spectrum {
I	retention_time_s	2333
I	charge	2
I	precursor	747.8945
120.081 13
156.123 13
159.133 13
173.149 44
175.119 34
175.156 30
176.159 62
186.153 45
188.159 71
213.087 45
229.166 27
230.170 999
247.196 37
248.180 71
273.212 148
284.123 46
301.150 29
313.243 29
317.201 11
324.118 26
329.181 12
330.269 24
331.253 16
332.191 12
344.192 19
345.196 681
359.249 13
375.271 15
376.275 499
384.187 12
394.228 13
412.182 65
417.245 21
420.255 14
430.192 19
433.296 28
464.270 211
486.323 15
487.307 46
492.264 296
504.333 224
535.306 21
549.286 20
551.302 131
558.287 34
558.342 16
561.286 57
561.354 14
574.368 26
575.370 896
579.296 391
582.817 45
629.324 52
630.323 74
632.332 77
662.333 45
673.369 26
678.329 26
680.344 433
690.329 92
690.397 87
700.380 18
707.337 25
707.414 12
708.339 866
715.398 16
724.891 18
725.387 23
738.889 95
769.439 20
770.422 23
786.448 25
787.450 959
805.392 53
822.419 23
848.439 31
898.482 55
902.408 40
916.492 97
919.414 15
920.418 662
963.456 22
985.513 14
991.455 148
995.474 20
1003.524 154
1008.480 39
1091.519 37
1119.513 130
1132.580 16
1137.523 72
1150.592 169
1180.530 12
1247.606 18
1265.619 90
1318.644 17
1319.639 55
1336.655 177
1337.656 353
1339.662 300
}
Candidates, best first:
1. [TMT6plex]-DFSEPDAQK[TMT6plex]: 0.99
Modified residues: a TMT 6/10/11-plex tag on the N-terminus and a TMT 6/10/11-plex tag on K9; Theoretical neutral mass: 1493.7768 Da; Mass error: -1.6 ppm; Explained intensity: 77%; Cleavages seen: 8 of 8; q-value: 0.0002; From protein: Deoxyribonuclease TATDN1 (Dmel\CG3308, Q9VDC1); Precursor neutral mass: 1493.774 Da; Order not fixed by the main ion series: none
Annotated peaks: y_1 at 376.275; y_2 at 504.333; y_3 at 575.370; y_4 at 690.397; y_5 at 787.450; y_5 2+ at 394.228; y_6 at 916.492; y_7 at 1003.524; y_8 at 1150.592; b_1 at 345.196; b_2 at 492.264; b_3 at 579.296; b_4 at 708.339; b_5 at 805.392; b_6 at 920.418; b_7 at 991.455; b_8 at 1119.513; y_1-NH3 at 359.249; y_2-H2O at 486.323; y_2-NH3 at 487.307; y_3-NH3 at 558.342; y_4-NH3 at 673.369; y_5-H2O at 769.439; y_5-NH3 at 770.422; y_6-H2O at 898.482; y_7-H2O at 985.513; y_8-H2O at 1132.580; b_3-H2O at 561.286; b_4-H2O at 690.329; b_6-H2O at 902.408; a_1 at 317.201; a_2 at 464.270; a_3 at 551.302; a_4 at 680.344; a_7 at 963.456; a_8 at 1091.519; precursor-H2O 2+ at 738.889; int PD at 213.087; int PDA at 284.123; int PDAQ at 412.182; immonium F at 120.081; cleaved tag at 230.170

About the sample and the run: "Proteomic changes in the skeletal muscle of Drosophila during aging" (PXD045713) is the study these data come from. Organism: Drosophila melanogaster. Recorded for this sample: run type: fraction series; strain: w1118; material: thorax (skeletal muscle), male; mixed conditions: age 1 week and 8 weeks; fraction: 1. The peptides result from digestion with trypsin. Tandem mass spectra were obtained on Orbitrap Fusion by means of HCD fragmentation.